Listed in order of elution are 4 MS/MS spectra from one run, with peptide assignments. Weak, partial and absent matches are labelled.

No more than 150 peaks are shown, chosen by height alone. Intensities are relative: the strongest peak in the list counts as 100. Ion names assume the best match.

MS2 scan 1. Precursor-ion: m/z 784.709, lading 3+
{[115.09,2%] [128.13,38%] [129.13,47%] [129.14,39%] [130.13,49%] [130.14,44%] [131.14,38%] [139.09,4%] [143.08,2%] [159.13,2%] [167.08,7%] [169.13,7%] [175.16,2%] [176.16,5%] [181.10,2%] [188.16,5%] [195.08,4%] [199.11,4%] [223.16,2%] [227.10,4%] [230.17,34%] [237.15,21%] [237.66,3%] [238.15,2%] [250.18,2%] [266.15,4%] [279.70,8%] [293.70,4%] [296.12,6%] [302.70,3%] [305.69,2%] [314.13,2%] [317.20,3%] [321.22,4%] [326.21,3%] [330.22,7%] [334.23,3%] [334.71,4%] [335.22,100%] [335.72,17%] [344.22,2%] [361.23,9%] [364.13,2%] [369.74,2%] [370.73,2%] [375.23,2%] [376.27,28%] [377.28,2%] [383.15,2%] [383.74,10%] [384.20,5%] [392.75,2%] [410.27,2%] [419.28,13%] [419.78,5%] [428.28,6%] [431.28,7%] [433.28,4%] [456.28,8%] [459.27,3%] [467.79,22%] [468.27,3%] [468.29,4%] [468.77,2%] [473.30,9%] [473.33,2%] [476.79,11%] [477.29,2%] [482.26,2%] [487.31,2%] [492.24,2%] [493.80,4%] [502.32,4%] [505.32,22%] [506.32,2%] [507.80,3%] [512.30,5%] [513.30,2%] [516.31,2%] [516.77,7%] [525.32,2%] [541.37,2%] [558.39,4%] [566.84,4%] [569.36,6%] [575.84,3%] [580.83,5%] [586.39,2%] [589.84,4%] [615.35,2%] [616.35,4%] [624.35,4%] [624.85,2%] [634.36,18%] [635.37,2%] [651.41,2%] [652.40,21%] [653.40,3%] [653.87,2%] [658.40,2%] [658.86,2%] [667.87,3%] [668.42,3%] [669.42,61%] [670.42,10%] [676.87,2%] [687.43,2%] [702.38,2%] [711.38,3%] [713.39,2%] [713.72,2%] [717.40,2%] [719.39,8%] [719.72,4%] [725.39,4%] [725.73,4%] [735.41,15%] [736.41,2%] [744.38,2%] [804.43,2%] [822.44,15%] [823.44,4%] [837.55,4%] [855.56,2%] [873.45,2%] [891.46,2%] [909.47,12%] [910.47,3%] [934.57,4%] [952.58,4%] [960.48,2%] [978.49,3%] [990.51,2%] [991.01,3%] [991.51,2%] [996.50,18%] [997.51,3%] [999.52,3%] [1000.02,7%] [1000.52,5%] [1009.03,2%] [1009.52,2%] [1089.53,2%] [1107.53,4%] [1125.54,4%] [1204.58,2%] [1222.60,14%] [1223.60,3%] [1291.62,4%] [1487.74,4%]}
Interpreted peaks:
m/z 376.27: y1
m/z 505.32: y2
m/z 634.36: y3
m/z 735.41: y4
m/z 822.44: y5
m/z 909.47: y6
m/z 996.50: y7
m/z 1125.54: y8
m/z 1222.60: y9
m/z 317.20: b1
m/z 473.30: b2
m/z 237.15: b2 2+
m/z 586.39: b3
m/z 293.70: b3 2+
m/z 384.20: b4 2+
m/z 482.26: b6 2+
m/z 487.31: y2-H2O
m/z 616.35: y3-H2O
m/z 717.40: y4-H2O
m/z 804.43: y5-H2O
m/z 891.46: y6-H2O
m/z 978.49: y7-H2O
m/z 1107.53: y8-H2O
m/z 1204.58: y9-H2O
m/z 1291.62: y10-H3PO4
m/z 1487.74: y12-H3PO4
m/z 744.38: y12-H3PO4 2+
m/z 456.28: b2-NH3
m/z 569.36: b3-NH3
m/z 669.42: b4-H3PO4
m/z 335.22: b4-H3PO4 2+
m/z 383.74: b5-H3PO4 2+
m/z 433.28: b6-H3PO4 2+
m/z 516.77: b7-H3PO4 2+
m/z 558.39: a3
m/z 199.11: internal-PE-CO
m/z 227.10: internal-PE
m/z 296.12: internal-PES-H2O
m/z 314.13: internal-PES
m/z 364.13: internal-PVS(+79.97)
m/z 230.17: cleaved tag
m/z 128.13: tag reporter
m/z 129.13: tag reporter
m/z 129.14: tag reporter
m/z 130.13: tag reporter
m/z 130.14: tag reporter
m/z 131.14: tag reporter
m/z 237.66: b2 2+ M+1
m/z 335.72: b4-H3PO4 2+ M+1
m/z 377.28: y1 M+1
m/z 506.32: y2 M+1
m/z 635.37: y3 M+1
m/z 670.42: b4-H3PO4 M+1
m/z 736.41: y4 M+1
m/z 823.44: y5 M+1
m/z 910.47: y6 M+1
m/z 997.51: y7 M+1
m/z 1223.60: y9 M+1
Possible sequences:
1. (+229.16)-SRLT(+79.97)PVS(+79.97)PESSSTEEK(+229.16), 0.65
2. (+229.16)-SRLT(+79.97)PVSPES(+79.97)SSTEEK(+229.16), 0.25
The site of the modification is ambiguous.
Measured neutral mass: 2351.105 Da

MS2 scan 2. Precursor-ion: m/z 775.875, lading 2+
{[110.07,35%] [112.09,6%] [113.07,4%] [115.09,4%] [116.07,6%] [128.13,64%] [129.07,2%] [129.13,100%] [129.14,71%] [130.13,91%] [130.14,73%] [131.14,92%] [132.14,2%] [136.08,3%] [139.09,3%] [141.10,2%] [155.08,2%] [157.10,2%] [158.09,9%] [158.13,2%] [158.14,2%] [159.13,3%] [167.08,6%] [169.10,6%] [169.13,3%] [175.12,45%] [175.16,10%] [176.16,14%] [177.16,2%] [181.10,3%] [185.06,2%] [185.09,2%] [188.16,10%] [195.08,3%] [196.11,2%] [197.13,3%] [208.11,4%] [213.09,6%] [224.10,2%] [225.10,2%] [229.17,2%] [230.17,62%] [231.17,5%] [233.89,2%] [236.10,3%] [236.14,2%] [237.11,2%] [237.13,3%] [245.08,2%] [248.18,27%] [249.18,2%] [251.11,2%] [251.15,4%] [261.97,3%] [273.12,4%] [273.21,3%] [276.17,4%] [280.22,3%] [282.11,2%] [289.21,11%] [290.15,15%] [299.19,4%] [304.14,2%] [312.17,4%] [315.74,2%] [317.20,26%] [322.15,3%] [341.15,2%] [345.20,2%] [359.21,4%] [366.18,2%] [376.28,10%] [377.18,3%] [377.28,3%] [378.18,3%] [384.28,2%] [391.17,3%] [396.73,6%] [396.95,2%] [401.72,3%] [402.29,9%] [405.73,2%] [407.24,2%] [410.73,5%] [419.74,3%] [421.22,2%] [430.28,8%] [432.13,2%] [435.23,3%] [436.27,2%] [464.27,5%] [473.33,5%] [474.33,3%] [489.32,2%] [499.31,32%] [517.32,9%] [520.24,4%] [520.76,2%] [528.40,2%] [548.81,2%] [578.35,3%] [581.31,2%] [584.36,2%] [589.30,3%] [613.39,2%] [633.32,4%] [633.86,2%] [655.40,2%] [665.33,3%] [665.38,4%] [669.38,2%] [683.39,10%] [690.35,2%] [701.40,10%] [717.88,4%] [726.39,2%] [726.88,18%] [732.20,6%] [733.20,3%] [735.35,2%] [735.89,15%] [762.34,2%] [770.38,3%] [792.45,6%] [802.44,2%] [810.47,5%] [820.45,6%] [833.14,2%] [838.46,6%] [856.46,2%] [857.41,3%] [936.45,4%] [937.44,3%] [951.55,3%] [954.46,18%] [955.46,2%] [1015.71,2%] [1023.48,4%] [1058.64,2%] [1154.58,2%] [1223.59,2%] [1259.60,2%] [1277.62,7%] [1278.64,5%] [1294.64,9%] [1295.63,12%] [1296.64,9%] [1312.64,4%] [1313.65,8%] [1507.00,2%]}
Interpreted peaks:
m/z 175.12: y1
m/z 290.15: y2
m/z 520.24: y4
m/z 633.32: y5
m/z 770.38: y6
m/z 857.41: y7
m/z 954.46: y8
m/z 317.20: b1
m/z 430.28: b2
m/z 158.09: y1-NH3
m/z 273.12: y2-NH3
m/z 377.18: y6-NH3 2+
m/z 936.45: y8-H2O
m/z 937.44: y8-NH3
m/z 1023.48: y9-H3PO4
m/z 499.31: b3-H3PO4
m/z 683.39: b5-H3PO4
m/z 820.45: b6-H3PO4
m/z 410.73: b6-H3PO4 2+
m/z 289.21: a1
m/z 402.29: a2
m/z 726.88: prec-H3PO4 2+
m/z 157.10: internal-PS-CO
m/z 167.08: internal-PS-H2O
m/z 185.09: internal-PS
m/z 225.10: internal-SH
m/z 245.08: internal-ED
m/z 251.15: internal-HL
m/z 304.14: internal-PSH-H2O
m/z 322.15: internal-PSH
m/z 435.23: internal-PSHL
m/z 110.07: imm(H)
m/z 112.09: imm(R-NH3)
m/z 230.17: cleaved tag
m/z 128.13: tag reporter
m/z 129.13: tag reporter
m/z 129.14: tag reporter
m/z 130.13: tag reporter
m/z 130.14: tag reporter
m/z 131.14: tag reporter
m/z 132.14: tag reporter M+1
m/z 231.17: cleaved tag M+1
m/z 955.46: y8 M+1
Possible sequences:
1. (+229.16)-SLS(+79.97)PSHLTEDR, 0.98
Measured neutral mass: 1549.735 Da

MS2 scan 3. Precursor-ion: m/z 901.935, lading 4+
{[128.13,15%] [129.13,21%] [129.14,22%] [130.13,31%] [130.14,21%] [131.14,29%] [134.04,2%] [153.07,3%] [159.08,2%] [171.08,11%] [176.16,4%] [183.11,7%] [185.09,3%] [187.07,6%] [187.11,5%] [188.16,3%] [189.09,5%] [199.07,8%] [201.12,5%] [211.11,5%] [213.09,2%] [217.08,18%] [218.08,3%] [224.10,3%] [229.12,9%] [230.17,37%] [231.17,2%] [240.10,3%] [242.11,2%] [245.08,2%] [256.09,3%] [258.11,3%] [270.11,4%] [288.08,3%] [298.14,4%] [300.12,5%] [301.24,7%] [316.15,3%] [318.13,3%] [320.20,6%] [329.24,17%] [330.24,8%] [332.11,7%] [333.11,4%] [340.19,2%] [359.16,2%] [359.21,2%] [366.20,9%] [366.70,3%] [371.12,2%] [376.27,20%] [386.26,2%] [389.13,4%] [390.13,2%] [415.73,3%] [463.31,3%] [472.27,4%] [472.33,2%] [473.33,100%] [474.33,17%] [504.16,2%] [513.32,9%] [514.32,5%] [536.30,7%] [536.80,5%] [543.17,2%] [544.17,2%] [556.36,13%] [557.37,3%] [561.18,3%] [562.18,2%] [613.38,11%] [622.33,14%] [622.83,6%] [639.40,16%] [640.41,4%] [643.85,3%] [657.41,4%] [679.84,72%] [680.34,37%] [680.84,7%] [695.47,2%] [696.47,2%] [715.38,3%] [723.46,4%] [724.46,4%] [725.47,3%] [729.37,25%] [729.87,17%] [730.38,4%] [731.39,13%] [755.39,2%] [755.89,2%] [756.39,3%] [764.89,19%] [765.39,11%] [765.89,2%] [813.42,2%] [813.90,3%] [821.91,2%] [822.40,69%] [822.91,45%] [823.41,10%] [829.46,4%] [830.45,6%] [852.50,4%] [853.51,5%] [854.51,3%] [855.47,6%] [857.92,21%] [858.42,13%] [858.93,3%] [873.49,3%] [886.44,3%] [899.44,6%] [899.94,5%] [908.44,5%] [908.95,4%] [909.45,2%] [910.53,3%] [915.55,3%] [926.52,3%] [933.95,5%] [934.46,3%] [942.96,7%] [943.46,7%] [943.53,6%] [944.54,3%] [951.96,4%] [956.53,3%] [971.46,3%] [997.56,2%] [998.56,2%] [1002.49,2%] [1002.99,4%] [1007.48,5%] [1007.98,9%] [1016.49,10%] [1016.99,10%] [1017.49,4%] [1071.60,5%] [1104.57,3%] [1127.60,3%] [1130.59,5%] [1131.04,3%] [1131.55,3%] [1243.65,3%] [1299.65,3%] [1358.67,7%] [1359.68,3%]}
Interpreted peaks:
m/z 376.27: y1
m/z 473.33: y2
m/z 755.39: y4
m/z 971.46: y6
m/z 359.21: b1
m/z 731.39: b4
m/z 366.20: b4 2+
m/z 830.45: b5
m/z 415.73: b5 2+
m/z 943.53: b6
m/z 472.27: b6 2+
m/z 1071.60: b7
m/z 536.30: b7 2+
m/z 1243.65: b9
m/z 622.33: b9 2+
m/z 1358.67: b10
m/z 679.84: b10 2+
m/z 729.37: b11 2+
m/z 764.89: b12 2+
m/z 822.40: b13 2+
m/z 857.92: b14 2+
m/z 908.44: b15 2+
m/z 951.96: b16 2+
m/z 1016.49: b17 2+
m/z 556.36: y3-H3PO4
m/z 657.41: y4-H3PO4
m/z 873.49: y6-H3PO4
m/z 926.52: b6-NH3
m/z 899.44: b15-H2O 2+
m/z 942.96: b16-H2O 2+
m/z 1007.48: b17-H2O 2+
m/z 915.55: a6
m/z 159.08: internal-AD-CO
m/z 171.08: internal-TS-H2O
m/z 187.07: internal-AD
m/z 187.11: internal-VS
m/z 189.09: internal-TS
m/z 199.07: internal-TD-H2O
m/z 201.12: internal-EV-CO
m/z 211.11: internal-EV-H2O
m/z 217.08: internal-TD
m/z 229.12: internal-EV
m/z 258.11: internal-ADA
m/z 288.08: internal-GDD
m/z 298.14: internal-TDV-H2O
m/z 300.12: internal-TSE-H2O
m/z 316.15: internal-TDV
m/z 318.13: internal-TSE
m/z 359.16: internal-ADAT
m/z 230.17: cleaved tag
m/z 128.13: tag reporter
m/z 129.13: tag reporter
m/z 129.14: tag reporter
m/z 130.13: tag reporter
m/z 130.14: tag reporter
m/z 131.14: tag reporter
m/z 218.08: internal-TD M+1
m/z 231.17: cleaved tag M+1
m/z 366.70: b4 2+ M+1
m/z 474.33: y2 M+1
m/z 536.80: b7 2+ M+1
m/z 557.37: y3-H3PO4 M+1
m/z 622.83: b9 2+ M+1
m/z 680.34: b10 2+ M+1
m/z 680.84: b10 2+ M+2
m/z 729.87: b11 2+ M+1
m/z 730.38: b11 2+ M+2
m/z 765.39: b12 2+ M+1
m/z 765.89: b12 2+ M+2
m/z 822.91: b13 2+ M+1
m/z 823.41: b13 2+ M+2
m/z 858.42: b14 2+ M+1
m/z 858.93: b14 2+ M+2
m/z 899.94: b15-H2O 2+ M+1
m/z 908.95: b15 2+ M+1
m/z 909.45: b15 2+ M+2
m/z 943.46: b16-H2O 2+ M+1
m/z 944.54: b6 M+1
m/z 1007.98: b17-H2O 2+ M+1
m/z 1016.99: b17 2+ M+1
m/z 1017.49: b17 2+ M+2
m/z 1359.68: b10 M+1
Possible sequences:
1. (+229.16)-ERTDVIQGDDVADATSEVEVSSTSETT(+79.97)PK(+229.16), 0.95
Measured neutral mass: 3603.711 Da

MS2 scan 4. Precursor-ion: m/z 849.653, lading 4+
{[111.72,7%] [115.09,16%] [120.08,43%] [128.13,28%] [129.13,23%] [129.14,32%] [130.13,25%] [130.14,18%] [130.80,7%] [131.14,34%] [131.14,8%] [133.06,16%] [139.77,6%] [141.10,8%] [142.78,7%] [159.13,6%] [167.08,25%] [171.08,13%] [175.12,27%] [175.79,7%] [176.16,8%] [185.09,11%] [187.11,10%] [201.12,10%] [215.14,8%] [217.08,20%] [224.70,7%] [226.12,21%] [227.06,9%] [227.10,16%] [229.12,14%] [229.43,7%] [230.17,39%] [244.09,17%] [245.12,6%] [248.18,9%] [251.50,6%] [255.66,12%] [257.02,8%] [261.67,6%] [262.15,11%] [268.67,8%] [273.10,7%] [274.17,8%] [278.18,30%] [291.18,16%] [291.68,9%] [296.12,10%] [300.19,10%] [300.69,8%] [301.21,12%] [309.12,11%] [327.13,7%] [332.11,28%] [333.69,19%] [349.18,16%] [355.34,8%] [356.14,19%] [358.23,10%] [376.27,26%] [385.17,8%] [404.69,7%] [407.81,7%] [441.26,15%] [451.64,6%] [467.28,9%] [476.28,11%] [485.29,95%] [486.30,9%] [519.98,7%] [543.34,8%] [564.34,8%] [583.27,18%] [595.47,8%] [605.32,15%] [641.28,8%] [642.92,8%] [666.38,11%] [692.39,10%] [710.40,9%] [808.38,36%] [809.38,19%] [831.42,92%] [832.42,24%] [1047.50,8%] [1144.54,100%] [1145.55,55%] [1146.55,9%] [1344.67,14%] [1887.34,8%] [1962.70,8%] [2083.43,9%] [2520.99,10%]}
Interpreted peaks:
m/z 175.12: y1
m/z 262.15: y2
m/z 476.28: y4
m/z 605.32: y5
m/z 831.42: y7
m/z 1144.54: y10
m/z 301.21: b1
m/z 583.27: b3
m/z 808.38: b5
m/z 245.12: y2-NH3
m/z 485.29: b3-H3PO4
m/z 710.40: b5-H3PO4
m/z 332.11: internal-SED
m/z 356.14: internal-EPE
m/z 230.17: cleaved tag
m/z 128.13: tag reporter
m/z 129.13: tag reporter
m/z 129.14: tag reporter
m/z 130.13: tag reporter
m/z 130.14: tag reporter
m/z 131.14: tag reporter
m/z 131.14: tag reporter
m/z 486.30: b3-H3PO4 M+1
m/z 809.38: b5 M+1
m/z 832.42: y7 M+1
m/z 1145.55: y10 M+1
m/z 1146.55: y10 M+2
Possible sequences:
1. (+229.16)-ATT(+79.97)PQLTDVSEDLDQQSLPSEPEETLSR, 0.65
2. (+229.16)-AT(+79.97)TPQLTDVSEDLDQQSLPSEPEETLSR, 0.25
The site of the modification is ambiguous.
Measured neutral mass: 3394.583 Da

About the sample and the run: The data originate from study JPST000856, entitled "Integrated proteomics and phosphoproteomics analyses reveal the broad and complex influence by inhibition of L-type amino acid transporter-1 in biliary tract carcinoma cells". The biological source of the sample is Homo sapiens. Recorded for this sample: strain: KKU-100; material: biliary tract cancer cells; extract: IMAC phosphopeptide enrichment. Enzyme used for proteolysis: trypsin. Mass spectrometer used: Q Exactive.